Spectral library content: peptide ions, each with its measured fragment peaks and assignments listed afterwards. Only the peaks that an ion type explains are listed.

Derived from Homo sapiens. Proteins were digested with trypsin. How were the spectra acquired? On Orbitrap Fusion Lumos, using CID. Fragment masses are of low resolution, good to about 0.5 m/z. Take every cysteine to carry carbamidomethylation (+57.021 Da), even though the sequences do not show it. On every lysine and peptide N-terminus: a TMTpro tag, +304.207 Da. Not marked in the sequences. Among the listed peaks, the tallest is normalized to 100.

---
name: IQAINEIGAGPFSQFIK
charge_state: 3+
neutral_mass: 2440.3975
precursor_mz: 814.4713
mz: [451.39, 452.31, 564.43, 565.48, 572.33, 607.95, 614.50, 636.46, 678.55, 711.59, 712.66, 730.58, 758.77, 793.10, 926.74, 939.58, 973.62, 974.68, 996.19, 1086.80, 1143.74, 1170.77, 1171.79, 1214.85, 1215.82, 1271.88, 1355.91]
I: [100, 31, 56, 19, 28, 31, 45, 19, 44, 46, 24, 20, 26, 17, 21, 37, 23, 15, 43, 52, 25, 37, 18, 69, 42, 24, 22]
annotation: ["y1", "y1 isotope", "y2", "y2 isotope", "b8++", "b9++", "y8++", "b10++", "y10++", "y3", "y3 isotope", "b4", "b12++", "b13-H2O++", "y5", "b15++", "b6", "b6 isotope", "b16++", "b7", "b8", "y7", "y7 isotope", "b9", "b9 isotope", "b10", "y10"]
Certainty: almost certain